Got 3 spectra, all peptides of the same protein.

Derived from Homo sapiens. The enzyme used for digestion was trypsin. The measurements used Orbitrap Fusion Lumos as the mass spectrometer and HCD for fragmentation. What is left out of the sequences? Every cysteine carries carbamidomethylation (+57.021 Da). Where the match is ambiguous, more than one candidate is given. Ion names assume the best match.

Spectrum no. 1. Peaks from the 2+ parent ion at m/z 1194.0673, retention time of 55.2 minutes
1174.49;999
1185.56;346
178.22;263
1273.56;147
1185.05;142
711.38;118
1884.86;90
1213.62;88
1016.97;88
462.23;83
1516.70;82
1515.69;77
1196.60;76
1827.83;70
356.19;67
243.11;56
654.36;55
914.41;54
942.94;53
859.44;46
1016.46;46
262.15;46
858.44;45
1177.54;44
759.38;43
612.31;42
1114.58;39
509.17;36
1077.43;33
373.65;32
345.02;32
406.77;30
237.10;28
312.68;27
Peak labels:
- y2, 262.15
- y4, 462.23
- y10, 1077.43
- y11, 1174.49
- y12, 1273.56
- y13, 1515.69
- y16, 1827.83
- y17, 1884.86
- y17++, 942.94
- y18++, 1016.46
- b2, 243.11
- b3, 356.19
- b10, 1213.62
- b10-NH3, 1196.60
- parent-H2O++, 1185.05
- parent-NH3++, 1185.56
- int(PSQK(gg)V), 654.36
- y18++ iso1, 1016.97
- y13 iso1, 1516.70
Ranked matches:
1. QNIFGPSQK(gg)VPGGEQEDAESR	99%

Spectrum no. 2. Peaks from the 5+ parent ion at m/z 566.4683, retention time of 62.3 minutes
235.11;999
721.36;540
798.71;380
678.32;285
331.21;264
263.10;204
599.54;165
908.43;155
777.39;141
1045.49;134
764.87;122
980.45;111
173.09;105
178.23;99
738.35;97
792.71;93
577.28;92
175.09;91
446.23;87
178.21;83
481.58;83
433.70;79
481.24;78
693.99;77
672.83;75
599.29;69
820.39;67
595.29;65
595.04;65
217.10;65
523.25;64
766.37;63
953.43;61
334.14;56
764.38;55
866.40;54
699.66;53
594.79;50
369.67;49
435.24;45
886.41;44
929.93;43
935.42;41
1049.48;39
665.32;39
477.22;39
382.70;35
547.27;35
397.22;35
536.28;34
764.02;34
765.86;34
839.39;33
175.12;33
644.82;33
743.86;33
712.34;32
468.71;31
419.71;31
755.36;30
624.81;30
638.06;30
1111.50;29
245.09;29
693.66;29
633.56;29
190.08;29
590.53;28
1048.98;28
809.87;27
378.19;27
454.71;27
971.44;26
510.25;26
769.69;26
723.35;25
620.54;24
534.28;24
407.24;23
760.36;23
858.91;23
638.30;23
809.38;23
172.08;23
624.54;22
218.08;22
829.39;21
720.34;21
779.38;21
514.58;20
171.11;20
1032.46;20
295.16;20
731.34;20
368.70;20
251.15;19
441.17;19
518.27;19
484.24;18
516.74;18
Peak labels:
- y1, 175.12
- y3, 331.21
- y4, 446.23
- y5, 577.28
- y6, 678.32
- y7, 777.39
- y8, 908.43
- y9, 1045.49
- y9++, 523.25
- y11++, 672.83
- y12++, 721.36
- y12+++, 481.24
- y13++, 764.87
- y13+++, 510.25
- y15++, 886.41
- y16++, 929.93
- y17++, 980.45
- y18++, 1048.98
- y18+++, 699.66
- y20+++, 766.37
- y21+++, 798.71
- b2, 263.10
- b3, 334.14
- b16+++, 595.29
- y12-H2O++, 712.34
- y14-NH3++, 820.39
- b2-H2O, 245.09
- a2, 235.11
- int(AT), 173.09
- int(LH), 251.15
- int(PGK(gg)), 397.22
- int(PSLH), 435.24
- int(HTSD), 441.17
- int(PGK(gg)H), 534.28
- int(PSLHT), 536.28
- int(PGK(gg)HM), 665.32
- y12+++ iso1, 481.58
- y18++ iso1, 1049.48
Ranked matches:
1. DFATPSLHTSDQSPGK(gg)HMVTMDGVR	99%

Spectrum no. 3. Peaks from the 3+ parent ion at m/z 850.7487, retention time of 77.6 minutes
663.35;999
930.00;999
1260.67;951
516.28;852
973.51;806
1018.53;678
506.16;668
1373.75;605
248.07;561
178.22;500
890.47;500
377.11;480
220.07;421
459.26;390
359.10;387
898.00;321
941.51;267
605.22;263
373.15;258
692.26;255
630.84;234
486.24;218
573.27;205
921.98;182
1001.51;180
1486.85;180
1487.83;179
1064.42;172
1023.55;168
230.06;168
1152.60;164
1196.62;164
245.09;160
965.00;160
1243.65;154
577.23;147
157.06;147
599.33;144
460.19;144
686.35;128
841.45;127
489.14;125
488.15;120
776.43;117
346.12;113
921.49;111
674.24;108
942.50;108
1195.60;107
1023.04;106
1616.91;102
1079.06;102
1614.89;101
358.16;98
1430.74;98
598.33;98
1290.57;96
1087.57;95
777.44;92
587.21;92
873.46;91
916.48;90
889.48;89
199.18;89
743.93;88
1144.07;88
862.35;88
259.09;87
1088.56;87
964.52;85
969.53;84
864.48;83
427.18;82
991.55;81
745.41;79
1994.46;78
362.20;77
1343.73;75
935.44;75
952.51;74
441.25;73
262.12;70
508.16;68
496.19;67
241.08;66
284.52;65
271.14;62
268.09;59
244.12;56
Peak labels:
- y3, 362.20
- y4, 459.26
- y5, 516.28
- y6, 663.35
- y7, 776.43
- y8, 890.47
- y9, 1018.53
- y10, 1260.67
- y10++, 630.84
- y11, 1373.75
- y12, 1486.85
- y12++, 743.93
- y13, 1614.89
- y15++, 930.00
- y16++, 973.51
- y17++, 1023.04
- y18++, 1087.57
- y20++, 1195.60
- b2, 248.07
- b3, 377.11
- b4, 506.16
- b5, 605.22
- b6, 692.26
- b11, 1290.57
- y4-H2O, 441.25
- y9-NH3, 1001.51
- y10-NH3, 1243.65
- y15-CH4SO++, 898.00
- y15-NH3++, 921.49
- y16-CH4SO++, 941.51
- y16-NH3++, 965.00
- y18-NH3++, 1079.06
- b2-H2O, 230.06
- b3-H2O, 359.10
- b4-H2O, 488.15
- b15-H2O++, 935.44
- a2, 220.07
- a5, 577.23
- int(EE-H2O), 241.08
- int(PM(ox)), 245.09
- int(EE), 259.09
- int(SEE), 346.12
- int(EEV), 358.16
- int(PM(ox)Q), 373.15
- int(SPM(ox)Q), 460.19
- int(PM(ox)QL), 486.24
- int(IK(gg)QN), 598.33
- y17++ iso1, 1023.55
Ranked matches:
1. CSEEVSPM(ox)QLIK(gg)QNIFGPSQK	99%

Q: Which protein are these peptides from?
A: E3 ubiquitin-protein ligase RNF213 (RNF213, Q63HN8).